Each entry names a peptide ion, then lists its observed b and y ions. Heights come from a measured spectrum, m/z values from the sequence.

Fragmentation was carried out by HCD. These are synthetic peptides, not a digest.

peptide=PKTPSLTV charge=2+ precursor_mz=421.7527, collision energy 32
118.086 51 y1
219.134 100 y2
226.155 42 b2
256.147 2 b5++
312.689 6 b6++
327.203 32 b3
363.213 13 b7++
511.287 10 b5
516.303 4 y5
617.350 4 y6
624.372 33 b6
725.419 17 b7
745.445 7 y7

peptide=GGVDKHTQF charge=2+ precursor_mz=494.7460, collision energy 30
115.050 7 b2
166.086 28 y1
214.119 23 b3
294.145 13 y2
329.146 15 b4
348.177 23 b7++
388.190 17 y6++
395.193 12 y3
412.206 100 b8++
437.725 23 y7++
466.235 26 y8++
532.251 16 y4
594.299 13 b6
660.346 16 y5
695.347 40 b7
775.373 55 y6
823.406 11 b8
874.442 9 y7

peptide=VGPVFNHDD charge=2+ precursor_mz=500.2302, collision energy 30
157.097 9 b2
249.072 3 y2
254.150 9 b3
373.659 2 y6++
386.131 16 y3
422.185 100 y7++
450.696 20 y8++
500.174 6 y4
647.242 54 y5
746.310 26 y6
843.363 16 y7
900.385 29 y8

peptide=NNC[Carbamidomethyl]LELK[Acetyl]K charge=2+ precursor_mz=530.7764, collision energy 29
147.113 54 y1
229.093 37 b2
317.218 53 y2
389.124 31 b3
416.733 22 y6++
430.302 48 y3
473.755 10 y7++
559.345 100 y4
672.429 89 y5
832.460 81 y6
914.440 3 b7
946.503 5 y7

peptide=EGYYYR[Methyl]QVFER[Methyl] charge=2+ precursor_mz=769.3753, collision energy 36
187.071 17 b2
189.135 100 y1
318.177 7 y2
350.135 39 b3
431.748 4 y6++
465.246 18 y3
564.314 22 y4
692.373 47 y5
704.854 50 y10++
846.378 5 b6
974.437 6 b7
1073.505 14 b8
1220.573 21 b9
1349.616 33 b10

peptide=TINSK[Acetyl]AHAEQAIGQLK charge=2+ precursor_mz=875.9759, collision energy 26
147.113 16 y1
260.197 41 y2
445.277 72 y4
558.361 17 y5
597.299 22 b11++
711.889 36 y13++
746.381 17 b14++
768.910 96 y14++
794.416 57 b7
886.499 19 y8
957.536 56 y9
994.495 19 b9
1094.595 100 y10
1165.632 68 y11
1193.591 38 b11
1306.675 55 b12
1363.696 15 b13
1491.755 17 b14

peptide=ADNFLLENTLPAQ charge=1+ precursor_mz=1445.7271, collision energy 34
147.076 24 y1
187.071 4 b2
218.114 17 y2
301.114 43 b3
315.166 100 y3
428.250 17 y4
448.183 72 b4
561.267 67 b5
674.351 31 b6
803.393 15 b7
917.436 3 b8
1018.484 11 b9

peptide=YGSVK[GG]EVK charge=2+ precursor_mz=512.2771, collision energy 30
147.113 24 y1
221.092 45 b2
246.181 27 y2
308.124 17 b3
358.719 3 y5++
375.224 11 y3
402.235 12 y6++
407.193 1 b4
430.745 7 y7++
617.362 51 y4
649.330 5 b5
716.430 24 y5
778.373 11 b6
803.462 62 y6
860.484 100 y7
877.441 10 b7

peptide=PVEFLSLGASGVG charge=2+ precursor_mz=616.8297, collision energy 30
175.108 80 y2
197.128 45 b2
232.129 20 y3
319.161 26 y4
326.171 100 b3
447.220 32 y6
473.239 96 b4
586.324 87 b5
647.336 22 y8
673.356 74 b6
786.440 42 b7
843.461 91 b8
914.498 39 b9
1001.530 17 b10
1058.552 72 b11

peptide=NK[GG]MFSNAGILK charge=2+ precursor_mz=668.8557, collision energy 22
147.113 13 y1
260.197 16 y2
357.188 58 b2
373.281 5 y3
488.229 25 b3
611.834 47 y10++
635.297 14 b4
702.414 23 y7
722.329 6 b5
836.372 6 b6
849.483 46 y8
964.431 6 b8
980.523 100 y9
1077.515 17 b9
1190.599 7 b10

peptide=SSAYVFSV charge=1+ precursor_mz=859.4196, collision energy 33
118.086 2 y1
175.071 3 b2
205.118 26 y2
246.108 84 b3
352.187 13 y3
409.172 100 b4
508.240 29 b5
655.309 3 b6

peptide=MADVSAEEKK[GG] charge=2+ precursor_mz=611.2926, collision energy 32
203.085 28 b2
261.156 10 y1
318.112 91 b3
389.251 24 y2
504.212 2 b5
518.293 20 y3
545.772 2 y9++
647.336 19 y4
718.373 35 y5
805.405 100 y6
904.473 20 y7
1019.500 39 y8
1090.537 15 y9

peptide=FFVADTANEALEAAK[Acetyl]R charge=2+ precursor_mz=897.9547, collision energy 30
175.119 12 y1
295.144 100 b2
345.224 12 y2
394.213 31 b3
416.262 15 y3
465.250 7 b4
487.299 25 y4
580.277 6 b5
616.341 30 y5
681.324 5 b6
729.425 27 y6
750.886 1 y14++
752.361 5 b7
800.462 46 y7
929.505 23 y8
995.447 6 b9
1043.548 60 y9
1066.484 2 b10
1114.585 45 y10
1179.568 1 b11
1215.633 43 y11
1330.660 49 y12
1401.697 57 y13
1500.765 19 y14